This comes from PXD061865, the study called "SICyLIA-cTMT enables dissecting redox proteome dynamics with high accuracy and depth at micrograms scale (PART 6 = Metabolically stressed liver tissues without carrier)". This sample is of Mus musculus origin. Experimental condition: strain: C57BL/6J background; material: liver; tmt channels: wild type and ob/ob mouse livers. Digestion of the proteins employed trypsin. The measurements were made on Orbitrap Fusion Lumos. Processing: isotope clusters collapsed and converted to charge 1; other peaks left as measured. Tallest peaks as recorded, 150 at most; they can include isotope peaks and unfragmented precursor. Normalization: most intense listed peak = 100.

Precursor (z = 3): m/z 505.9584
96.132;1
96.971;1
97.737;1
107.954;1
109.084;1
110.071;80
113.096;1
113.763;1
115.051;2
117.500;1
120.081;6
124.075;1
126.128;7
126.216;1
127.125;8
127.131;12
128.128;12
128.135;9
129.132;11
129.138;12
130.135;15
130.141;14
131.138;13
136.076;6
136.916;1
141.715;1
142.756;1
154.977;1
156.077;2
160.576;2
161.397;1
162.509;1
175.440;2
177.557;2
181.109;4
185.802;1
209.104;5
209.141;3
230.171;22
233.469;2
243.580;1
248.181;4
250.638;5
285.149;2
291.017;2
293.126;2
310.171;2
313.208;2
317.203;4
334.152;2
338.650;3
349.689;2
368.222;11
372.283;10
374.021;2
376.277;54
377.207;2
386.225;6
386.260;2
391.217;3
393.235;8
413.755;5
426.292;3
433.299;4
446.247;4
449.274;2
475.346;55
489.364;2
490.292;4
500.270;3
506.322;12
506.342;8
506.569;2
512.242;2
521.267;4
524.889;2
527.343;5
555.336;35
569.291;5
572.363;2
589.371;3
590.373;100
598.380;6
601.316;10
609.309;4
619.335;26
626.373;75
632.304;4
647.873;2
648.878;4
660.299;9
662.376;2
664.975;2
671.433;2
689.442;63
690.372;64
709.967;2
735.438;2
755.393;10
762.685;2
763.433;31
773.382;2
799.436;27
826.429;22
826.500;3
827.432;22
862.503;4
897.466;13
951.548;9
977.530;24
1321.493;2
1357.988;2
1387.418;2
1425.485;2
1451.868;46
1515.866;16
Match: [TMT6plex]-M[Oxidation]IEAHVDVK[TMT6plex]
How sure: 0.99
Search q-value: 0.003 | Neutral mass: 1514.853 Da
Fragment annotation: 590.37 = y3, 110.07 = H immonium, 626.37 = b4-CH4SO, 690.37 = b4, 689.44 = y4, 475.35 = y2, 376.28 = y1, 555.34 = b3-CH4SO, 763.43 = b5-CH4SO, 799.44 = a5, 619.34 = b3, 977.53 = b7-CH4SO, 230.17 = intact tag, 827.43 = b5, 1515.87 = precursor, 130.14 = reporter ion, 130.14 = reporter ion, 131.14 = reporter ion, 128.13 = reporter ion, 127.13 = reporter ion, 129.14 = reporter ion, 129.13 = reporter ion, 128.14 = reporter ion, 127.13 = reporter ion, 126.13 = reporter ion, 209.10 = internal AH, 413.76 = y5(2+), 490.29 = b2, 521.27 = b7(2+), 862.50 = b6-CH4SO, 181.11 = internal AH-CO, 826.50 = y5, 426.29 = b2-CH4SO, 671.43 = y4-H2O, 377.21 = b1, 662.38 = a4, 572.36 = y3-H2O, 449.27 = y6(2+)